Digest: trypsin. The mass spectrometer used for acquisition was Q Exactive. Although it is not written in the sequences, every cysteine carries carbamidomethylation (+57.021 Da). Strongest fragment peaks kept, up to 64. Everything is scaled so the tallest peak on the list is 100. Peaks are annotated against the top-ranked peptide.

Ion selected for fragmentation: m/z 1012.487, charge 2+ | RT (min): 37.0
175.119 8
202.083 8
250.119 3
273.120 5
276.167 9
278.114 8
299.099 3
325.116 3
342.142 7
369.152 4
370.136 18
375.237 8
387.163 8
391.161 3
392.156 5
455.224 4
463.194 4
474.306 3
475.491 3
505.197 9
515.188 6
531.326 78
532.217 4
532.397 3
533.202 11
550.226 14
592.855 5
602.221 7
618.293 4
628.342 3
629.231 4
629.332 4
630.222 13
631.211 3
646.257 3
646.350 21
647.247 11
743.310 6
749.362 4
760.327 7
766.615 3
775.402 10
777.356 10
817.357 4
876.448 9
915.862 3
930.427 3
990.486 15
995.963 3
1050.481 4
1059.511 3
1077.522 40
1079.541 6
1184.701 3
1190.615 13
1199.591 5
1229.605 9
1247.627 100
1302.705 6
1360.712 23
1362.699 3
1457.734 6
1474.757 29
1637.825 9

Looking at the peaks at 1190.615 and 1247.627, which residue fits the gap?
The gap comes to 57.012. The residue that fits is glycine (G), residue mass 57.021.

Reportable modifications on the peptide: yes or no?
Modified: yes (deamidation on N15).

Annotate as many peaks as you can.
mz,ion
175.119,y1
276.167,y2
375.237,y3
474.306,y4
531.326,y5
646.350,y6
775.402,y7
876.448,y8
990.486,y9
1077.522,y10
1190.615,y11
1247.627,y12
1360.712,y13
1474.757,y14
1637.825,y15
202.083,b3
273.120,b4
387.163,b5
550.226,b6
777.356,b8
628.342,y6-H2O
629.332,y6-NH3
1059.511,y10-H2O
1229.605,y12-H2O
1457.734,y14-NH3
369.152,b5-H2O
370.136,b5-NH3
532.217,b6-H2O
533.202,b6-NH3
646.257,b7-H2O
647.247,b7-NH3
760.327,b8-NH3
817.357,b9-NH3
930.427,b10-NH3
749.362,a8
250.119,int. NY-CO
278.114,int. NY
392.156,int. NYN
463.194,int. ANYN

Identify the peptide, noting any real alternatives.
SGGANYNIGLSNTEN[Deamidated]GVVTR, high

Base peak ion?
m/z 1247.627, ion y12, the last 12 residues (GLSNTENGVVTR), charge 1+.

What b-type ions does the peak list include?
b3, b4, b5, b6 and b8.